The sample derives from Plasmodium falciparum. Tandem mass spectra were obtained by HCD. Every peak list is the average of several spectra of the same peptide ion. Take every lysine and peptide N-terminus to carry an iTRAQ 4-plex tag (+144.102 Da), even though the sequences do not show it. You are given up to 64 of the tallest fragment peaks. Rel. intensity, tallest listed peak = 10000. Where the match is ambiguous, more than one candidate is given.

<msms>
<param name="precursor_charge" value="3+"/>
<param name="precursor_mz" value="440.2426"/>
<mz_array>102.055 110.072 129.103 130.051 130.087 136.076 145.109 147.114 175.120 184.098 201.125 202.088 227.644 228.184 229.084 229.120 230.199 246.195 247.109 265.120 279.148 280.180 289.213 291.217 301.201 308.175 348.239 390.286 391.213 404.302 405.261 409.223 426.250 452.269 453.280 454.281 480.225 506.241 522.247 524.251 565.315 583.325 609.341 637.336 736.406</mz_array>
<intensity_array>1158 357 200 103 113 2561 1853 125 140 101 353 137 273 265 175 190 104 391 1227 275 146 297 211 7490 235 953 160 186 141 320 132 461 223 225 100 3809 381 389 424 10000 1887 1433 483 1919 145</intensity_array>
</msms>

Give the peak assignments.
y1 at 291.217, y2 at 454.281, y2^2+ at 227.644, y3 at 583.325, b1 at 308.175, b2 at 409.223, b3 at 524.251, b4 at 637.336, b5 at 736.406, y3-H2O at 565.315, b2-H2O at 391.213, b3-H2O at 506.241, a1 at 280.180, a4 at 609.341, internal DL-CO at 201.125, internal DL at 229.120, imm(E) at 102.055, imm(Y) at 136.076, intact tag at 145.109

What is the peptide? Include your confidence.
YTDLVEYK
Conf.: 99%
Other possibilities: none found